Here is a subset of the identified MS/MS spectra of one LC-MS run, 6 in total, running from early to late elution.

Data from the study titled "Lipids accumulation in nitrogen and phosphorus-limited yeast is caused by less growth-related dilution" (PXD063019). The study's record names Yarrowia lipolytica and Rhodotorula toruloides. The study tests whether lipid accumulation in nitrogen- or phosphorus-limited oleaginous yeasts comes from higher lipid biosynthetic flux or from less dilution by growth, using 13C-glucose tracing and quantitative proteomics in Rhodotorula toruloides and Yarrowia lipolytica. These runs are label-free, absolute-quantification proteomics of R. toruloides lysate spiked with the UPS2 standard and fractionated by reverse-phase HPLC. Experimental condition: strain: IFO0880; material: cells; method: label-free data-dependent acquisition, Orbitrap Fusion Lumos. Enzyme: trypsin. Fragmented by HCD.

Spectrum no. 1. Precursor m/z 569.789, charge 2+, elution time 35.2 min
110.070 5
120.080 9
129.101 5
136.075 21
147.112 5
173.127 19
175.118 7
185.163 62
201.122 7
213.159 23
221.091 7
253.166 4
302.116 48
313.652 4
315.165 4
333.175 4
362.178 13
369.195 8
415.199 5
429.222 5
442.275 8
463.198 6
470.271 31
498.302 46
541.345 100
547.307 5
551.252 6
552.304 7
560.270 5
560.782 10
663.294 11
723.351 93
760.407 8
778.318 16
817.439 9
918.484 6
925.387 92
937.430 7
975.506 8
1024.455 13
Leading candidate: YGTGNVDSVVK (prob. 0.90)
Modifications: none
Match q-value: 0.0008
Measured neutral mass: 1137.563 Da
Annotated peaks: 129.101 = y1-H2O, 136.075 = imm. Y, 147.112 = y1, 221.091 = b2, 547.307 = y5, 560.782 = precursor-H2O^2, 760.407 = y7, 817.439 = y8, 918.484 = y9, 975.506 = y10

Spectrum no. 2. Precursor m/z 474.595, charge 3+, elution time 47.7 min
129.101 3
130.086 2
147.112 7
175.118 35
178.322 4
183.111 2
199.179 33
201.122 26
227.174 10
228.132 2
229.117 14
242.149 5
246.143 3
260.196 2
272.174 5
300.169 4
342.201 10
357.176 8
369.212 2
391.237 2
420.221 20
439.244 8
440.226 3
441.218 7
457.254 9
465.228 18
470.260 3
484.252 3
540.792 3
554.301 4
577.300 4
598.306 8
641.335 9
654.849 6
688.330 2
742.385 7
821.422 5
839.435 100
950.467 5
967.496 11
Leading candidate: ILDIQPTSIHER (prob. 0.99)
Modifications: none
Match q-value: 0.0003
Measured neutral mass: 1420.763 Da
Annotated peaks: 175.118 = y1, 183.111 = int. SI-H2O, 199.179 = a2, 201.122 = int. SI, 227.174 = b2, 229.117 = int. LD, 242.149 = int. IQ, 342.201 = b3, 357.176 = int. DIQ, 420.221 = y7^2, 441.218 = y3, 470.260 = int. LDIQ, 484.252 = y8^2, 540.792 = y9^2, 554.301 = y4, 598.306 = y10^2, 641.335 = y5, 654.849 = y11^2, 742.385 = y6, 821.422 = y7-H2O, 839.435 = y7, 950.467 = y8-NH3, 967.496 = y8

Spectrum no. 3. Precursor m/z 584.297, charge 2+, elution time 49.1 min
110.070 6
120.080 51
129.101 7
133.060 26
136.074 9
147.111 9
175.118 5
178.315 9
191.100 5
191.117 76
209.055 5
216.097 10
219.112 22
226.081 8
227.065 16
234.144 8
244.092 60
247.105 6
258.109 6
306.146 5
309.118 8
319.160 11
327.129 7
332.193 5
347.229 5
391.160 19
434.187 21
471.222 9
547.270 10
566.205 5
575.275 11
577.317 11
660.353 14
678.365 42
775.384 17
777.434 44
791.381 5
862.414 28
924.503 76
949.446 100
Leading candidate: DQFVTTELSK (prob. 0.99)
Modifications: none
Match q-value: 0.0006
Measured neutral mass: 1166.579 Da
Annotated peaks: 120.080 = imm. F, 129.101 = y1-H2O, 147.111 = y1, 216.097 = a2, 226.081 = b2-H2O, 227.065 = b2-NH3, 234.144 = y2, 244.092 = b2, 347.229 = y3, 391.160 = b3, 577.317 = y5, 660.353 = y6-H2O, 678.365 = y6, 777.434 = y7, 924.503 = y8
Apparently also in the isolation window: AFSSDLIDGDK (2+), giving 219.112 = b2, 306.146 = b3, 319.160 = y3, 434.187 = y4, 547.270 = y5, 775.384 = y7, 862.414 = y8, 949.446 = y9

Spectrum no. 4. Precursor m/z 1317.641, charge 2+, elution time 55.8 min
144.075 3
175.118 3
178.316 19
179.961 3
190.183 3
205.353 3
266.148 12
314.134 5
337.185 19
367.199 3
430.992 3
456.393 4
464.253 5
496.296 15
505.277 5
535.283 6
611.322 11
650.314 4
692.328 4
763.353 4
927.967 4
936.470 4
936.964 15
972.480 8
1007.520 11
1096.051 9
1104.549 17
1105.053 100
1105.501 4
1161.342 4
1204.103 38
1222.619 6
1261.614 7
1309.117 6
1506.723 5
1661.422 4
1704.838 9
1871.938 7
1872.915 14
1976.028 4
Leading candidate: (ac)-ADPTPPAAPAPTPADSQPALDDHLAR (prob. 0.90)
Modifications: acetylation on the N-terminus
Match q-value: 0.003
Measured neutral mass: 2633.267 Da
Annotated peaks: 175.118 = y1, 266.148 = int. PPA, 314.134 = int. DPT, 337.185 = int. PPAA, 496.296 = y4, 505.277 = int. PPAAPA, 535.283 = int. PTPPAA, 611.322 = y5, 692.328 = b7, 763.353 = b8, 936.470 = y18^2, 1007.520 = y9, 1096.051 = y22-NH3^2, 1104.549 = y22^2, 1222.619 = y11, 1309.117 = precursor-NH3^2, 1871.938 = y18

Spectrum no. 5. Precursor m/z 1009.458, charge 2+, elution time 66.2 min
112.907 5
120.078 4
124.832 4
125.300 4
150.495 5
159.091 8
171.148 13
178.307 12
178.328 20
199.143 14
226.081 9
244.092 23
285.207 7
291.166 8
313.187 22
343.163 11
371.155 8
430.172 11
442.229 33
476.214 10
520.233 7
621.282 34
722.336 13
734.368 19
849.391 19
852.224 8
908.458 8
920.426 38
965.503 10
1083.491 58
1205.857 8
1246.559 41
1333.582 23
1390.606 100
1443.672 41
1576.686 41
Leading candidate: VVNEWGSYYADITNDGSK (prob. 0.99)
Modifications: none
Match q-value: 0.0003
Measured neutral mass: 2016.901 Da
Annotated peaks: 159.091 = imm. W, 171.148 = a2, 199.143 = b2, 226.081 = int. NE-H2O, 244.092 = int. NE, 291.166 = y3, 313.187 = b3, 430.172 = int. NEW, 442.229 = b4, 520.233 = y5, 621.282 = y6, 734.368 = y7, 849.391 = y8, 920.426 = y9, 1083.491 = y10, 1246.559 = y11, 1333.582 = y12, 1390.606 = y13, 1576.686 = y14

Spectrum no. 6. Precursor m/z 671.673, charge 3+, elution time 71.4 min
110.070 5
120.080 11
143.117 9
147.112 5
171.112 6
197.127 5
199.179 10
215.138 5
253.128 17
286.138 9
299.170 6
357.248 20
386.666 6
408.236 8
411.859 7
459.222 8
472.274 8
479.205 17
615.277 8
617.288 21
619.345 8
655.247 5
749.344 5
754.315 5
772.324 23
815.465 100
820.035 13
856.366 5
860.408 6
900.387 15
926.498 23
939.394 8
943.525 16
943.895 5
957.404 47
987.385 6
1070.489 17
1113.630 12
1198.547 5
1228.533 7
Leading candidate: EHGDAYVQGIQPVFDPLK (prob. 0.99)
Modifications: none
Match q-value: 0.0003
Measured neutral mass: 2011.997 Da
Annotated peaks: 110.070 = imm. H, 120.080 = imm. F, 143.117 = int. GI-CO, 147.112 = y1, 171.112 = int. GI, 197.127 = int. PV, 299.170 = int. QGI, 357.248 = y3, 386.666 = b7^2, 408.236 = y7^2, 459.222 = int. PVFD, 472.274 = y4, 479.205 = b9^2, 619.345 = y5, 655.247 = b6-H2O, 754.315 = b7-H2O, 772.324 = b7, 815.465 = y7, 900.387 = b8, 926.498 = y8-NH3, 939.394 = b9-H2O, 943.525 = y8, 957.404 = b9, 1070.489 = b10, 1113.630 = y10, 1198.547 = b11